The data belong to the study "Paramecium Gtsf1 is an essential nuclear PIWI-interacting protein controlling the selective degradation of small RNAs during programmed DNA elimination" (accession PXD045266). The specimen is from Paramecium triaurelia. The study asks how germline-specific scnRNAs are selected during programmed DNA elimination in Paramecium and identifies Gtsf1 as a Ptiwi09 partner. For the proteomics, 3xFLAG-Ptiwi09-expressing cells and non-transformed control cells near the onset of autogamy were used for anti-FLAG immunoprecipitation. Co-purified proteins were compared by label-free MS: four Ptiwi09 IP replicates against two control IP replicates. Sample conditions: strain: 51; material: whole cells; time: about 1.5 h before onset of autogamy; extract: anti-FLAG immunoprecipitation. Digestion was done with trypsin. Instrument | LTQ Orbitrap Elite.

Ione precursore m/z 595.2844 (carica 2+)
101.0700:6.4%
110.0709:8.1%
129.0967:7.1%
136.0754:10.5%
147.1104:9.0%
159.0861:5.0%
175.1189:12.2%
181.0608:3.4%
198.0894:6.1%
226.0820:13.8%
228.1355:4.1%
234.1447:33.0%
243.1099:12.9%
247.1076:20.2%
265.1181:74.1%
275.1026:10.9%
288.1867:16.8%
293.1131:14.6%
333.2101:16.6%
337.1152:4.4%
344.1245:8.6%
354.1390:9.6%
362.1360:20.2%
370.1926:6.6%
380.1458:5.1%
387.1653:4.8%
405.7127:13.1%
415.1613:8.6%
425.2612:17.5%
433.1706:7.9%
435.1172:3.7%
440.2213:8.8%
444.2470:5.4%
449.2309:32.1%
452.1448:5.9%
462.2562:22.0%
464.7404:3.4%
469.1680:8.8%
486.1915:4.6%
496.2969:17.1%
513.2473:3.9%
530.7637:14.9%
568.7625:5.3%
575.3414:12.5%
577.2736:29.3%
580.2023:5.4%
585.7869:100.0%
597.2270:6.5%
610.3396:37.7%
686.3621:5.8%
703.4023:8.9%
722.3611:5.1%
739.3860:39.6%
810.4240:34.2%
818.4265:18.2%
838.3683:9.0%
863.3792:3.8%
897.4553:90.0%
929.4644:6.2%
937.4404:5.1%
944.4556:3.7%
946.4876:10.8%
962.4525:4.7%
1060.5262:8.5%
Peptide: EYSAENAHIR - 0.99
Mods: none | Chemical formula: C50H76N16O18 | Calculated mass: 1188.5523 Da | Intensity explained: 50% | Bond coverage: 8 of 9 | Protein: Cytidyltransferase-like domain-containing protein (POCTA_138.1.T0910072, A0A8S1WGR8) | Protein positions: 30-39 | Measured neutral mass: 1188.554 Da | Residues the ladder does not order: H8-I9
Peak assignments: 897.4553 [y8] | 265.1181 [a2] | 739.3860 [y6] | 610.3396 [y5] | 810.4240 [y7] | 449.2309 [y8++] | 362.1360 [b3-H2O] | 425.2612 [y3] | 496.2969 [y4] | 530.7637 [y9++] | 293.1131 [b2] | 405.7127 [y7++] | 175.1189 [y1] | 275.1026 [b2-H2O] | 136.0754 [immonium Y] | 440.2213 [y8-H2O++] | 1060.5262 [y9] | 110.0709 [immonium H] | 433.1706 [b4-H2O] | 370.1926 [y6++] | 722.3611 [y6-NH3] | 380.1458 [b3]